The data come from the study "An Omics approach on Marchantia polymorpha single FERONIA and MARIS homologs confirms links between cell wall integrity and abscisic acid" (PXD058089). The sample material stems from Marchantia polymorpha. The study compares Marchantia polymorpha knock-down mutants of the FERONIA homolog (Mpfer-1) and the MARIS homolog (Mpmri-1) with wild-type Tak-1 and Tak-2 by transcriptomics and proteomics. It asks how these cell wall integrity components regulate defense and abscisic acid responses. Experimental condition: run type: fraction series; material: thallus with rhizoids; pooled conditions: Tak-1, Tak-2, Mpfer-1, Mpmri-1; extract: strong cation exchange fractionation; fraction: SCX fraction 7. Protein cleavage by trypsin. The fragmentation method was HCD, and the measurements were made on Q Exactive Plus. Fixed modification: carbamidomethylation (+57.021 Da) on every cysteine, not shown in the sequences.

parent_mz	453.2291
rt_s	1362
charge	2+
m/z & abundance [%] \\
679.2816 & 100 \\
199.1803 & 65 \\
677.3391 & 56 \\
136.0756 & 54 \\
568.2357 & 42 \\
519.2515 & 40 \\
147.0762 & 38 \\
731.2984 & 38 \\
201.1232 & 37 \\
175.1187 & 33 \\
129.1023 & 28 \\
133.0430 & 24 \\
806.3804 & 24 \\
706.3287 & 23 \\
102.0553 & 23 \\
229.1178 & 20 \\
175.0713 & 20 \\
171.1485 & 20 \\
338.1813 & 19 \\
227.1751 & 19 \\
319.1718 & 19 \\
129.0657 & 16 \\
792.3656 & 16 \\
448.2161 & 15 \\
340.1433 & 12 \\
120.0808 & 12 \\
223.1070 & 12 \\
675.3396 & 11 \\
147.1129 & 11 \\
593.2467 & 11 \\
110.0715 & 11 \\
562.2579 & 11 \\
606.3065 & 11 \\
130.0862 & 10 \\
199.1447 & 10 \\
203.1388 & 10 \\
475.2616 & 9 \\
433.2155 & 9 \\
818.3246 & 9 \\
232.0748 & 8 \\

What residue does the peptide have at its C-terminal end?
Residue: arginine (R).

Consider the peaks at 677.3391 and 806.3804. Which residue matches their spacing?
That is a gap of 129.0413, so it matches glutamate (E) (residue mass 129.0426).

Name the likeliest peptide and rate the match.
VEAMNSVR (good)

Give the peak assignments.
- y1 +R, 175.12
- y4 +NSV, 475.26
- y5 +M, 606.31
- y6 +A, 677.34
- y7 +E, 806.38
- b2 +VE, 229.12
- a2, 201.12
- imm E, 102.06
Likely also present: LLCAESGR [z=2] - b2 227.18, y3 319.17, y4 448.22, y5 519.25, y6 679.28, y7 792.37